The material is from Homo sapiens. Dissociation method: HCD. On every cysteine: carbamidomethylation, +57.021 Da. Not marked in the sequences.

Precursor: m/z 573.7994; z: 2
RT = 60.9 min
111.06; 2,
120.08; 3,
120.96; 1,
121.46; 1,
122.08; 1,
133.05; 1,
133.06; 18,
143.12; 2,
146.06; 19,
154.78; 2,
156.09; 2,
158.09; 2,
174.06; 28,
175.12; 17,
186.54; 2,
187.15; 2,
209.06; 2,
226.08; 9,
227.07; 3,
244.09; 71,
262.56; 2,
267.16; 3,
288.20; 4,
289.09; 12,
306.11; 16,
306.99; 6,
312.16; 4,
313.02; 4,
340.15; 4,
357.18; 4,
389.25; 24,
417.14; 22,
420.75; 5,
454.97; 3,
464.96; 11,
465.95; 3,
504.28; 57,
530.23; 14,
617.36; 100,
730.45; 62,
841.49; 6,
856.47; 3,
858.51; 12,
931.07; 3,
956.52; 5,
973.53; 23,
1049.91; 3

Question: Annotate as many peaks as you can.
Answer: 617.36 = y5 | 244.09 = internal DQ | 730.45 = y6 | 504.28 = y4 | 174.06 = b1 | 389.25 = y3 | 973.53 = y8 | 417.14 = b3 | 146.06 = a1 | 175.12 = y1 | 530.23 = b4 | 858.51 = y7 | 289.09 = b2 | 841.49 = y7-NH3 | 420.75 = y7-H2O^2+ | 288.20 = y2 | 357.18 = internal DQL | 158.09 = y1-NH3

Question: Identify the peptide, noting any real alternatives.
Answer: [+42.0106]-MDQLLDTIR [secure, 99%]